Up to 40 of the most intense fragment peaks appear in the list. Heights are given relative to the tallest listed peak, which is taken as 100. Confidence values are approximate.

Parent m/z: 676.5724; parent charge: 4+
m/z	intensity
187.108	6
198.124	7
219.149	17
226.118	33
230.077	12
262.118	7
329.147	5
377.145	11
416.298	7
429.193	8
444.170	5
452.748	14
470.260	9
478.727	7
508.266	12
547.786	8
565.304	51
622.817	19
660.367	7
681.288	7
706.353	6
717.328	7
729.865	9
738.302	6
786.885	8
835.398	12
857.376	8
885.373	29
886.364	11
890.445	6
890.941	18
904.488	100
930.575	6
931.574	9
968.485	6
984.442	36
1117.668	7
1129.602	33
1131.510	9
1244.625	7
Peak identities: 416.298 y3; 660.367 y5; 904.488 y7; 452.748 y7++; 1129.602 y9; 565.304 y9++; 1244.625 y10; 622.817 y10++; 729.865 y12++; 786.885 y13++; 681.288 b6; 738.302 b7; 885.373 b8; 984.442 b9; 1131.510 b10; 508.266 y8-NH3++; 857.376 a8; 198.124 int PQ-CO; 226.118 int PQ; 230.077 int ND; 262.118 int FN; 329.147 int NDV; 377.145 int FND; 444.170 int NDVD
Possible sequences:
1. GDLEEHGFVFNDVDPQPFEDKLR (0.99)
PTMs: none
Formula: C121H175N31O40
Theoretical neutral mass: 2702.2613 Da
Error: -0.3 ppm
Intensity explained: 76%
Source protein: TRAP dicarboxylate transporter, DctP subunit (Pden_4817, A1BBI4)
Protein positions: 287-309
Order not fixed by the main ion series: G1-H6, D12-V13, P15-Q16, P17-F18, E19-D20, K21-R23

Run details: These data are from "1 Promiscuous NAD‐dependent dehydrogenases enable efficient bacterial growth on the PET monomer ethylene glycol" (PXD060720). organism=Paracoccus denitrificans SD1. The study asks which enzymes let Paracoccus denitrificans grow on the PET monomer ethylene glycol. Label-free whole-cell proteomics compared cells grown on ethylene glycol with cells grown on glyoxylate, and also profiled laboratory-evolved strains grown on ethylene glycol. Experimental condition: material: cells. Digest: trypsin. Acquisition: HCD on Orbitrap Exploris 480.